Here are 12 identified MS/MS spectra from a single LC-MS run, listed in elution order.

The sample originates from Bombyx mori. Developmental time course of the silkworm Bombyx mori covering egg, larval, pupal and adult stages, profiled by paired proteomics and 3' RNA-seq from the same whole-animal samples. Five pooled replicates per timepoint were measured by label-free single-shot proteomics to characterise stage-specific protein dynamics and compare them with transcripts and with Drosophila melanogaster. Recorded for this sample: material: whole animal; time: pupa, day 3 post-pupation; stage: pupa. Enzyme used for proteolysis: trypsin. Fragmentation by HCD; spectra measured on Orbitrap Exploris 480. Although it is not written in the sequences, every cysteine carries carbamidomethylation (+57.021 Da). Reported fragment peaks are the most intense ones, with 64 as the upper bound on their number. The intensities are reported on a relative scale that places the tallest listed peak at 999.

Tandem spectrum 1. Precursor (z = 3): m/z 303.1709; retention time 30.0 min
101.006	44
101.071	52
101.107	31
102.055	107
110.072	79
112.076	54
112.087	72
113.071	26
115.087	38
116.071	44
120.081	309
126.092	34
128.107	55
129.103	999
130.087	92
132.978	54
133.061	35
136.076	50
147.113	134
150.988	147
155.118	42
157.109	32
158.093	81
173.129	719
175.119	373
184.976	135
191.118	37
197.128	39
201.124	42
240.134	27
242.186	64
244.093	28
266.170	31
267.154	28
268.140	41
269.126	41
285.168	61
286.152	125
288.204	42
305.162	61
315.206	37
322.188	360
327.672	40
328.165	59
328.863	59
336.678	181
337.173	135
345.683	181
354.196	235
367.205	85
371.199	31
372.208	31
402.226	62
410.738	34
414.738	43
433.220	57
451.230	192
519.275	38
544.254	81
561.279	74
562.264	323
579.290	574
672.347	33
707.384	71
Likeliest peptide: SLKQEFR
Reliability: near certain
Mods: none | Calculated monoisotopic mass: 906.4923 Da | Precursor mass error: -1.6 ppm
Identified fragments:
- 101.071: imm Q
- 101.107: imm K
- 102.055: imm E
- 112.087: imm R-NH3
- 120.081: imm F
- 157.109: y1-H2O
- 158.093: y1-NH3
- 173.129: a2
- 175.119: y1
- 201.124: b2
- 242.186: int LK
- 305.162: y2-NH3
- 322.188: y2
- 345.683: y5-NH3²⁺
- 354.196: y5²⁺
- 402.226: y6-NH3²⁺
- 410.738: y6²⁺
- 433.220: y3-H2O
- 451.230: y3
- 561.279: y4-H2O
- 562.264: y4-NH3
- 579.290: y4
- 707.384: y5

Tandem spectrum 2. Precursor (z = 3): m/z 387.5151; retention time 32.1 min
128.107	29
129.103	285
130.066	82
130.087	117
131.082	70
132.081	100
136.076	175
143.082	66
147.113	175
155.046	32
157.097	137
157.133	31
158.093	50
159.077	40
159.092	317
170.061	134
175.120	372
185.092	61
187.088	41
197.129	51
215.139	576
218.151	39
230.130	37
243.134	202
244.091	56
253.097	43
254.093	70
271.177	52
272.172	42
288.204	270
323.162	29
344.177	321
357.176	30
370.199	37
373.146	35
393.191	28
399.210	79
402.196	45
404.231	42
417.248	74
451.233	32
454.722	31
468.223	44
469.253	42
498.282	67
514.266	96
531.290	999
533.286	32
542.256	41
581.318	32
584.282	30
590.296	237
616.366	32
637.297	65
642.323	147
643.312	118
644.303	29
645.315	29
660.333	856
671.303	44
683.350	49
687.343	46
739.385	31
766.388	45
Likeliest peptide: NGWGTM[+15.9949]VSHR
Reliability: very likely
Mods: oxidation on M6 | Calculated monoisotopic mass: 1159.5193 Da | Precursor mass error: +3.6 ppm
Identified fragments:
- 155.046: b2-NH3
- 158.093: y1-NH3
- 159.092: imm W
- 175.120: y1
- 323.162: y5²⁺
- 370.199: y7-CH4SO²⁺
- 393.191: y7-H2O²⁺
- 399.210: y3
- 402.196: y7²⁺
- 498.282: y4
- 581.318: y5-CH4SO
- 645.315: y5
- 739.385: y7-CH4SO

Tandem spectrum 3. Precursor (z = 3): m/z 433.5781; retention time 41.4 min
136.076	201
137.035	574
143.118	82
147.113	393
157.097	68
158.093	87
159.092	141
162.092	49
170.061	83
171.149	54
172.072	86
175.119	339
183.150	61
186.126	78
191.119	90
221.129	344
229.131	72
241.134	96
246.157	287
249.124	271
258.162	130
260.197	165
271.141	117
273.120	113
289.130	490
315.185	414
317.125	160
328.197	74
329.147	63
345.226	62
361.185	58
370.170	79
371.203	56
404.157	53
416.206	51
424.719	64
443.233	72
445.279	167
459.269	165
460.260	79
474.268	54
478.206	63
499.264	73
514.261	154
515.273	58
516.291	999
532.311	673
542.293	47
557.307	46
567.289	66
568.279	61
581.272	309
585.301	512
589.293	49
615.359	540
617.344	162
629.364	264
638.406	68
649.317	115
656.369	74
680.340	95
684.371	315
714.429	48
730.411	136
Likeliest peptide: KQDAAAVVGNVAR
Reliability: near certain
Mods: none | Calculated monoisotopic mass: 1297.7102 Da | Precursor mass error: +1.7 ppm
Identified fragments:
- 158.093: y1-NH3
- 175.119: y1
- 229.131: y2-NH3
- 246.157: y2
- 249.124: b5-NH3²⁺
- 271.141: int VGN
- 328.197: y3-NH3
- 329.147: int DAAA
- 345.226: y3
- 459.269: y4
- 499.264: y5-NH3
- 514.261: b5
- 516.291: y5
- 557.307: a6
- 567.289: b6-H2O
- 568.279: b6-NH3
- 585.301: b6
- 615.359: y6
- 684.371: b7
- 714.429: y7

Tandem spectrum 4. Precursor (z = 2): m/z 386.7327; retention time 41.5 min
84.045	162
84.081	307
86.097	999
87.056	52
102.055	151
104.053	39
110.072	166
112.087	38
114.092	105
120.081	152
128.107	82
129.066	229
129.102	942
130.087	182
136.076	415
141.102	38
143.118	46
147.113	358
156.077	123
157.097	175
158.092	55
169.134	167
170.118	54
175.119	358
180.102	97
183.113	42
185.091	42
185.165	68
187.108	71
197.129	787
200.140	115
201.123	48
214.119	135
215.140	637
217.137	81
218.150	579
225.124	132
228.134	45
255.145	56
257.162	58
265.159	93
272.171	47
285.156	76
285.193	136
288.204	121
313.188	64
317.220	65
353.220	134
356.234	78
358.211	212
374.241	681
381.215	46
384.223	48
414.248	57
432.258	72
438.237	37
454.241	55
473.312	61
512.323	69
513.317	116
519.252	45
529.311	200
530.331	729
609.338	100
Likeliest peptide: EIGVGVAK
Reliability: near certain
Mods: none | Calculated monoisotopic mass: 771.4491 Da | Precursor mass error: +2.3 ppm
Identified fragments:
- 84.045: imm E-H2O
- 84.081: imm K-NH3
- 86.097: imm L/I
- 102.055: a1
- 129.102: y1-H2O
- 130.087: y1-NH3
- 147.113: y1
- 157.097: int GV
- 200.140: y2-H2O
- 201.123: y2-NH3
- 214.119: int GVG
- 215.140: a2
- 218.150: y2
- 225.124: b2-H2O
- 228.134: int GVA
- 313.188: int GVGV
- 317.220: y3
- 374.241: y4
- 381.215: b4-H2O
- 438.237: b5-H2O
- 473.312: y5
- 530.331: y6

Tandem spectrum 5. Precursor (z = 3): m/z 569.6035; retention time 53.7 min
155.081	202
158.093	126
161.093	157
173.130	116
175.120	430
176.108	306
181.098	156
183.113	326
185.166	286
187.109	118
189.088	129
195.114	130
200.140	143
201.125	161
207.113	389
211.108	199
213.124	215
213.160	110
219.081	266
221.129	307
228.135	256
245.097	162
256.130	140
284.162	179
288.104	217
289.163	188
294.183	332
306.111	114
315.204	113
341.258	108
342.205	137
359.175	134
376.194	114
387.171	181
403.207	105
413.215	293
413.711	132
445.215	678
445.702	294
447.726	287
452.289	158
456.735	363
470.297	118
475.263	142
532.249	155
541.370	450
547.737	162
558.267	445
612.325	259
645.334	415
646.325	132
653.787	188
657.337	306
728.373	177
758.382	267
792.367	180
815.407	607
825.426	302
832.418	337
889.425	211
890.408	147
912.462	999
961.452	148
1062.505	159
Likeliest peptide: TSLVDETEGYHVNSR
Reliability: near certain
Mods: none | Calculated monoisotopic mass: 1705.7907 Da | Precursor mass error: -1.2 ppm
Identified fragments:
- 158.093: y1-NH3
- 161.093: a2
- 175.120: y1
- 189.088: b2
- 284.162: b3-H2O
- 376.194: y3
- 475.263: y4
- 612.325: y5
- 653.787: y11²⁺
- 832.418: y7
- 961.452: y8
- 1062.505: y9
Probably co-isolated: LNPGTVGYYR, 2+, precursor 570.30. Ions: b2 228.135, y4 558.267, y5 657.337, y6 758.382, y7 815.407, y8 912.462

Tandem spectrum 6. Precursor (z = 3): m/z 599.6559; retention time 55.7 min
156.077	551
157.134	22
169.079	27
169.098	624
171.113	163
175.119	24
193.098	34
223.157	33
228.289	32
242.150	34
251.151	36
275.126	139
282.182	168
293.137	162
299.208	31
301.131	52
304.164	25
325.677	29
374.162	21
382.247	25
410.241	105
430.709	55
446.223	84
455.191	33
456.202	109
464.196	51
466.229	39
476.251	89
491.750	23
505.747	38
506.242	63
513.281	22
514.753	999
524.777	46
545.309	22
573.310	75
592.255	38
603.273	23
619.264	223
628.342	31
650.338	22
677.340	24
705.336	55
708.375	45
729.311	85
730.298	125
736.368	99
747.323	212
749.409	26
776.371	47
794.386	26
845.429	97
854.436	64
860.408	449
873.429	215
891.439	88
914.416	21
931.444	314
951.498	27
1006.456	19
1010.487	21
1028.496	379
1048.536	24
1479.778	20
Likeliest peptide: HIYVHVPPPEPVEQR
Reliability: very likely
Mods: none | Calculated monoisotopic mass: 1795.9370 Da | Precursor mass error: +5.0 ppm
Identified fragments:
- 175.119: y1
- 223.157: a2
- 251.151: b2
- 325.677: b5²⁺
- 476.251: y8²⁺
- 513.281: b4
- 524.777: y9²⁺
- 628.342: y5
- 650.338: b5
- 749.409: b6
- 854.436: y7
- 951.498: y8
- 1048.536: y9

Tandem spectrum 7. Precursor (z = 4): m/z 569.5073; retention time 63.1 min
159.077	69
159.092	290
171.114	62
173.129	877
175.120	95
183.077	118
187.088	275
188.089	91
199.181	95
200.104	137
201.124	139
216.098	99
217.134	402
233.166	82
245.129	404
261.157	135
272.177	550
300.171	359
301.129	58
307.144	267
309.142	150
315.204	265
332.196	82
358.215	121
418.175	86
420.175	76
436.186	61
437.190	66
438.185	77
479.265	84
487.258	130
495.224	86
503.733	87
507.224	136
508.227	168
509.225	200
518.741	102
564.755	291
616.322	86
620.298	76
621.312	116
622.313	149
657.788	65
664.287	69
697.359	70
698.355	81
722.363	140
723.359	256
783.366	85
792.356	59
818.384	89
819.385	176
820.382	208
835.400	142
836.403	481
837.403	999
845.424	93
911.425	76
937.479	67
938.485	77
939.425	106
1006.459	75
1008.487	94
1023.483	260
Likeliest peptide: SIPFIECNGEGGTCHHFANK
Reliability: very likely
Mods: only the fixed ones | Calculated monoisotopic mass: 2273.9946 Da | Precursor mass error: +2.4 ppm
Identified fragments:
- 173.129: a2
- 201.124: b2
- 261.157: y2
- 332.196: y3
- 479.265: y4
- 564.755: y10²⁺
- 616.322: y5
- 657.788: y12²⁺

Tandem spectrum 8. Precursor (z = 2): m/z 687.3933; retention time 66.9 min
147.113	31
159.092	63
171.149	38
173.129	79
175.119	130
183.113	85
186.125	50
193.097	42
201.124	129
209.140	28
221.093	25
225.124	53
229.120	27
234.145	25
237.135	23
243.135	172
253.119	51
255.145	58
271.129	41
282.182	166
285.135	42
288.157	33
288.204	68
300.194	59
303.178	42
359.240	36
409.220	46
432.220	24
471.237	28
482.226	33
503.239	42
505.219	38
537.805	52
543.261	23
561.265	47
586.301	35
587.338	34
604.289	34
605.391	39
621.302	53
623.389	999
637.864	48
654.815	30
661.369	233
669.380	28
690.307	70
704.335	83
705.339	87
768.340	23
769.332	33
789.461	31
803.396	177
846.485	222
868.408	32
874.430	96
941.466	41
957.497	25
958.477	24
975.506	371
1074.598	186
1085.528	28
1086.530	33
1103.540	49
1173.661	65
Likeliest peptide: VTVVEGKPFELR
Reliability: near certain
Mods: none | Calculated monoisotopic mass: 1372.7715 Da | Precursor mass error: +0.4 ppm
Identified fragments:
- 173.129: a2
- 175.119: y1
- 183.113: b2-H2O
- 201.124: b2
- 282.182: b3-H2O
- 288.204: y2
- 300.194: b3
- 537.805: y9²⁺
- 587.338: y10²⁺
- 637.864: y11²⁺
- 661.369: y5
- 789.461: y6
- 846.485: y7
- 1074.598: y9
- 1173.661: y10

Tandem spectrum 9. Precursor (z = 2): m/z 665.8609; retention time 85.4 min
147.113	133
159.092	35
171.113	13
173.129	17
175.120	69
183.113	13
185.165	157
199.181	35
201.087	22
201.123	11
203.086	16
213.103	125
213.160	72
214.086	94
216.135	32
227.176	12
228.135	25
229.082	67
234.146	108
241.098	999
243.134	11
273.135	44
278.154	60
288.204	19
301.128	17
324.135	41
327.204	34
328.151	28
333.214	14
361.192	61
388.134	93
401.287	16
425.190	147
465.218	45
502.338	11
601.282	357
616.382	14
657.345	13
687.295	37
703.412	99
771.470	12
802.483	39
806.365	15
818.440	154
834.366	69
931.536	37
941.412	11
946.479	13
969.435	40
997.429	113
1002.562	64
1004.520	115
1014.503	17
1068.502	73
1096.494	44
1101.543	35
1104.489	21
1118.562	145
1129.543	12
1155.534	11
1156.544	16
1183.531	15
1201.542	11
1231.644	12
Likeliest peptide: VLNWDSNTIIR
Reliability: near certain
Mods: none | Calculated monoisotopic mass: 1329.7041 Da | Precursor mass error: +2.4 ppm
Identified fragments:
- 159.092: imm W
- 175.120: y1
- 185.165: a2
- 213.160: b2
- 288.204: y2
- 327.204: b3
- 401.287: y3
- 502.338: y4
- 616.382: y5
- 657.345: precursor-NH3²⁺
- 703.412: y6
- 818.440: y7
- 1004.520: y8
- 1101.543: y9-NH3
- 1118.562: y9
- 1231.644: y10

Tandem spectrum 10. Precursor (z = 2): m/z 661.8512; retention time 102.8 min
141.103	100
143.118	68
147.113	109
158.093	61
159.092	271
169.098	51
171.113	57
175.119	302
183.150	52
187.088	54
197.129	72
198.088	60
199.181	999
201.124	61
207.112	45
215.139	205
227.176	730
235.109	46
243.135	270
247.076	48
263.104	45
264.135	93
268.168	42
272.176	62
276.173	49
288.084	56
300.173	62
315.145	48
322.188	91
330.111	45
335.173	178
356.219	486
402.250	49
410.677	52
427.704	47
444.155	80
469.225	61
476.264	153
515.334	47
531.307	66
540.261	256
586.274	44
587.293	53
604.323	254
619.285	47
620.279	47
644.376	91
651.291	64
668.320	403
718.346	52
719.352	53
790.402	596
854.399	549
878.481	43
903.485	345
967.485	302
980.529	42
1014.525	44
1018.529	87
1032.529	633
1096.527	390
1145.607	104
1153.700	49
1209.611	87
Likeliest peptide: ILELWQAM[+15.9949]FR
Reliability: near certain
Mods: oxidation on M8 | Calculated monoisotopic mass: 1321.6853 Da | Precursor mass error: +1.9 ppm
Identified fragments:
- 158.093: y1-NH3
- 159.092: imm W
- 175.119: y1
- 199.181: a2
- 215.139: int LE-CO
- 227.176: b2
- 243.135: int LE
- 272.176: int LW-CO
- 300.173: int LW
- 315.145: int WQ
- 322.188: y2
- 356.219: b3
- 427.704: y6²⁺
- 469.225: y3
- 476.264: y4-CH4SO
- 540.261: y4
- 604.323: y5-CH4SO
- 651.291: y5-NH3
- 668.320: y5
- 790.402: y6-CH4SO
- 854.399: y6
- 903.485: y7-CH4SO
- 967.485: y7
- 1032.529: y8-CH4SO
- 1096.527: y8
- 1145.607: y9-CH4SO
- 1209.611: y9

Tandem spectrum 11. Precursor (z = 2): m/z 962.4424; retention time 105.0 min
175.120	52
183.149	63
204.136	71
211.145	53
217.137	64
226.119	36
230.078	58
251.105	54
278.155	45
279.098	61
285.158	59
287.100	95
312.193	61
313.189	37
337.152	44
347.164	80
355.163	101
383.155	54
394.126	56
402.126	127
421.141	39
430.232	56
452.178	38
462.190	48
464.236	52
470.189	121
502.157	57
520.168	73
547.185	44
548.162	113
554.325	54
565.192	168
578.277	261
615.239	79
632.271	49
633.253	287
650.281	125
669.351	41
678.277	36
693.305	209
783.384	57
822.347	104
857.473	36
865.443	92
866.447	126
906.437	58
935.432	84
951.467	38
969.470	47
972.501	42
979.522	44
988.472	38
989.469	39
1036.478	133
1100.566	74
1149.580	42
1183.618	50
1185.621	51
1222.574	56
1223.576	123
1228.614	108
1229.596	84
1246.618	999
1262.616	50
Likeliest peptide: YDDNGIPLTLEDNWMK
Reliability: near certain
Mods: none | Calculated monoisotopic mass: 1922.8720 Da | Precursor mass error: -0.9 ppm
Identified fragments:
- 183.149: int IP-CO
- 211.145: int IP
- 230.078: int DN
- 251.105: a2
- 278.155: y2
- 279.098: b2
- 285.158: int NGI
- 287.100: int DNG
- 312.193: int PLT
- 394.126: b3
- 402.126: int DDNG
- 464.236: y3
- 547.185: b5-H2O
- 548.162: b5-NH3
- 565.192: b5
- 578.277: y4
- 650.281: a6
- 669.351: int PLTLED
- 678.277: b6
- 693.305: y5
- 822.347: y6
- 935.432: y7
- 989.469: b9
- 1036.478: y8
- 1228.614: y10-H2O
- 1229.596: y10-NH3
- 1246.618: y10

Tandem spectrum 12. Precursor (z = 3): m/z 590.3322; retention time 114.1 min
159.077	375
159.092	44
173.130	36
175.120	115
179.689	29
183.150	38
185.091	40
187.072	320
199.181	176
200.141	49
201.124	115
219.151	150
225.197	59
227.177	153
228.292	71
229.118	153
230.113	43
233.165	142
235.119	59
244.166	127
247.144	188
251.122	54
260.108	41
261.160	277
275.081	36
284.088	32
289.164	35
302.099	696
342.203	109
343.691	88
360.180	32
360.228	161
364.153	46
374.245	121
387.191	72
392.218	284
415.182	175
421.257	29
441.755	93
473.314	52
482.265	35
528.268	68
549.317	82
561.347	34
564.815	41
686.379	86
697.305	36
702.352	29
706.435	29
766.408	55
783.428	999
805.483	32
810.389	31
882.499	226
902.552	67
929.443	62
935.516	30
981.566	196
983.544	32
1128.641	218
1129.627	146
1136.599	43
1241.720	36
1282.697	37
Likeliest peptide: DADLLIFVVPHQFVR
Reliability: near certain
Mods: none | Calculated monoisotopic mass: 1767.9672 Da | Precursor mass error: +4.3 ppm
Identified fragments:
- 159.077: a2
- 175.120: y1
- 187.072: b2
- 199.181: int LL-CO
- 201.124: int DL-CO
- 219.151: int FV-CO
- 227.177: int LL
- 229.118: int DL
- 233.165: int IF-CO
- 235.119: int PH
- 247.144: int FV
- 261.160: int IF
- 284.088: b3-H2O
- 302.099: b3
- 342.203: int DLL
- 343.691: y5²⁺
- 360.228: int IFV
- 374.245: int LIF
- 387.191: a4
- 392.218: y6²⁺
- 415.182: b4
- 421.257: y3
- 441.755: y7²⁺
- 473.314: int LIFV
- 528.268: b5
- 549.317: y4
- 686.379: y5
- 766.408: y6-NH3
- 783.428: y6
- 882.499: y7
- 981.566: y8
- 1128.641: y9
- 1241.720: y10